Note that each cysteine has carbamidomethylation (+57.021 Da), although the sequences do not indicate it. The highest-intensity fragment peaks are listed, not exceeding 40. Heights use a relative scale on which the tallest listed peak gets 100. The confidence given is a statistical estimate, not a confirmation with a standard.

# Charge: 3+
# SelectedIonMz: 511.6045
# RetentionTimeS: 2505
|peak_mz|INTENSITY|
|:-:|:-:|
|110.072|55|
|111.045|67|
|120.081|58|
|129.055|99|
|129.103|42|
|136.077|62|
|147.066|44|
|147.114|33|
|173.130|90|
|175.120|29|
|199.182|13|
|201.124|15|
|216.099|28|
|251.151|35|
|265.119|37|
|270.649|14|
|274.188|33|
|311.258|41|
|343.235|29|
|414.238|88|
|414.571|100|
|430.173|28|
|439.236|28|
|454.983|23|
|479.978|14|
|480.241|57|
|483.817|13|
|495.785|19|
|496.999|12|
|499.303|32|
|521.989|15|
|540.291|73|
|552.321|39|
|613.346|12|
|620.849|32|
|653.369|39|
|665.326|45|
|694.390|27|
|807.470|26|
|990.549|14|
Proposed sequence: YEHILSHLHEVR, firm
Mods: none; Elemental formula: C69H105N21O19; Matched intensity: 44%; From protein: Carbonic anhydrase 14 (CA14, Q9ULX7)
Fragment assignments: 414.571 y10+++ isotope, 414.238 y10+++, 540.291 y4, 136.077 immonium Y, 110.072 immonium H, 653.369 y5, 552.321 y9++, 265.119 a2, 274.188 y2, 620.849 y10++, 175.120 y1, 430.173 b3, 439.236 y7++, 495.785 y8++, 990.549 y8, 270.649 y4++

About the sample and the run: Species of origin: Homo sapiens. Fragmentation | HCD.